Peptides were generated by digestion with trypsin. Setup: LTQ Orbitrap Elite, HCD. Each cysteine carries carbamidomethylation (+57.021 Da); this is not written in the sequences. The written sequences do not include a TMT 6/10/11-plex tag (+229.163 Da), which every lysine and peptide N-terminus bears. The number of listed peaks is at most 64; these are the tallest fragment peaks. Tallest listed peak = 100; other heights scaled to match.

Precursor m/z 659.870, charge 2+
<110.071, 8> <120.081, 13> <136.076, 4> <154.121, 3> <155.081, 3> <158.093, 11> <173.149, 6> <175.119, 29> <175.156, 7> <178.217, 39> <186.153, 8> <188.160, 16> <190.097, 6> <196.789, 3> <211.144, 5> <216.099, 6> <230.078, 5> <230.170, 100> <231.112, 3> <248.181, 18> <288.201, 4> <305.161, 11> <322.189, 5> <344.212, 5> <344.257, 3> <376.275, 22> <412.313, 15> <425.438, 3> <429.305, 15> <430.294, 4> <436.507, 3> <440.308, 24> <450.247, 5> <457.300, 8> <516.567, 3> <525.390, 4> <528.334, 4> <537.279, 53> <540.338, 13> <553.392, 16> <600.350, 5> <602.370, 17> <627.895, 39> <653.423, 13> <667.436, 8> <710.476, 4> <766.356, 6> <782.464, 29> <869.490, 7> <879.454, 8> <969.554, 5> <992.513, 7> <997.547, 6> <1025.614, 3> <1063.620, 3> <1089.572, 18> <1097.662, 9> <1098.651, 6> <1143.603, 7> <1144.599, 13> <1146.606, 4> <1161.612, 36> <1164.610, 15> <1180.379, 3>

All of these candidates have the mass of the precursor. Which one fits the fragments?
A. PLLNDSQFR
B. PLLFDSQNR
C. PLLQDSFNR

Chosen: A (PLLNDSQFR).

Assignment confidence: high
Assigned peaks: 120.081 Imm-F, 158.093 y1-17, 175.119 y1, 230.170 whole tag, 305.161 y2-17, 322.189 y2, 412.313 a2, 440.308 b2, 450.247 y3, 537.279 y4, 553.392 b3, 667.436 b4, 766.356 y6, 782.464 b5, 869.490 b6, 969.554 a7, 992.513 y8, 997.547 b7